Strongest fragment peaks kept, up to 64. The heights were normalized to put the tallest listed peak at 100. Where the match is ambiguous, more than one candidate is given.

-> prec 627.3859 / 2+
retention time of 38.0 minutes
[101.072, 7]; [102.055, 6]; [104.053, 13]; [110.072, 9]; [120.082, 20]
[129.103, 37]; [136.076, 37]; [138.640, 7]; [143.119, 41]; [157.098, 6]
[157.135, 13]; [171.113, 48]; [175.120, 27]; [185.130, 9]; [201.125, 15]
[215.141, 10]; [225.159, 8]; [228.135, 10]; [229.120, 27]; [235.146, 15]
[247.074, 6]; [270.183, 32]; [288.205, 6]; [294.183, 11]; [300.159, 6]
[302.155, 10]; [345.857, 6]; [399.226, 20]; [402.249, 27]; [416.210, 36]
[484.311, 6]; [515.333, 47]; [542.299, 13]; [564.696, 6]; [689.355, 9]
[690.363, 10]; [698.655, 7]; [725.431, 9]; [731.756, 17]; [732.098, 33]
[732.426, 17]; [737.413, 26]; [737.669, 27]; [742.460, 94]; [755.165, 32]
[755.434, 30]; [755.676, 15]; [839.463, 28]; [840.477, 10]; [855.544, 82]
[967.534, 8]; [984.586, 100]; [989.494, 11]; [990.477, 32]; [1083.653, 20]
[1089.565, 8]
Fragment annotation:
175.120 y1 +R
288.205 y2 +I
402.249 y3 +N
515.333 y4 +I
742.460 y6 +NL
855.544 y7 +I
984.586 y8 +E
1083.653 y9 +V
171.113 b2 +GL
270.183 b3 +V
399.226 b4 +E
725.431 y6-NH3
143.119 a2
201.125 internal VE-CO
228.135 internal IN
229.120 internal VE
102.055 imm(E)
Best match: GLVEINLINIR
Confidence in the match: 0.99
Chemical formula: C56H100N16O16
Calculated monoisotopic mass: 1252.7503 Da
Precursor mass error: +5.5 ppm
Order not fixed by the main ion series: G1-L2, N6-L7

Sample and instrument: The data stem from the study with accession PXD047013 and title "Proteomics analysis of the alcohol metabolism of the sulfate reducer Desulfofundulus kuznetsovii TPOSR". Source organism: Desulfofundulus sp. TPOSR. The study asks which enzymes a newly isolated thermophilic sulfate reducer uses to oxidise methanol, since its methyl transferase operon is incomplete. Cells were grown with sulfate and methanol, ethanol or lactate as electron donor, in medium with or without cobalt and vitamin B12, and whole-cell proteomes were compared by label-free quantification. Sample conditions: strain: TPOSR (DSM 110707); genome: GCF_011393055.1; material: cells; treatment: lactate (20 mM) as electron donor; time: mid-exponential phase. Proteins were proteolysed with trypsin. Recorded with HCD fragmentation (instrument: Orbitrap Exploris 480).